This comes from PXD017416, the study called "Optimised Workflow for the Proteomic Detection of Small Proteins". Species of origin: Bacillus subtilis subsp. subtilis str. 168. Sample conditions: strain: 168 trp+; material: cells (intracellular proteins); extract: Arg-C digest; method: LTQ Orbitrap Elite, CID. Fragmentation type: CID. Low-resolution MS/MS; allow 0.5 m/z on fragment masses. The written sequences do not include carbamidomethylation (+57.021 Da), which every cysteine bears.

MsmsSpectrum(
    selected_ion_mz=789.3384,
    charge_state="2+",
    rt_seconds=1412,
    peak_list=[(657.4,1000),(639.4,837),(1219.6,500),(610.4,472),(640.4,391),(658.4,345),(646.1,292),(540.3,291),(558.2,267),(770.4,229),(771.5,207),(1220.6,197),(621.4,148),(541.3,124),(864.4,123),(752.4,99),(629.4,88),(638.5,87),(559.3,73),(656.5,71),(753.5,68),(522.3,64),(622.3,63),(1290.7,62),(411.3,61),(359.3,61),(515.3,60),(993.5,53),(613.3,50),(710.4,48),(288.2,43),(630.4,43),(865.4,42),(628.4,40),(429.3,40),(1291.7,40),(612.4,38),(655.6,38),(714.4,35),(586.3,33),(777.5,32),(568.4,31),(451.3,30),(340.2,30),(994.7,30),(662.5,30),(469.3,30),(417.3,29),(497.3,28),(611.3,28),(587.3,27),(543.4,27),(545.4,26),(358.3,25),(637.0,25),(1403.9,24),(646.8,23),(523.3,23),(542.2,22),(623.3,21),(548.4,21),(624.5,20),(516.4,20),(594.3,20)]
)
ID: SAEAPEESDNMEIR, almost certain, 99%
Modified residues: none | Chemical formula: C62H100N18O28S | Monoisotopic mass: 1576.6675 Da | Mass error: -3.3 ppm | Matched intensity: 27% | Cleavages seen: 9 of 13 | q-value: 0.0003
Annotation: 359.3 b4, 417.3 y3, 497.3 y8++, 548.4 y4, 610.4 y10++, 646.1 y11++, 662.5 y5, 710.4 y12++, 714.4 b7, 777.5 y6, 864.4 y7, 865.4 y7 isotope, 993.5 y8, 994.7 y8 isotope, 1219.6 y10, 1220.6 y10 isotope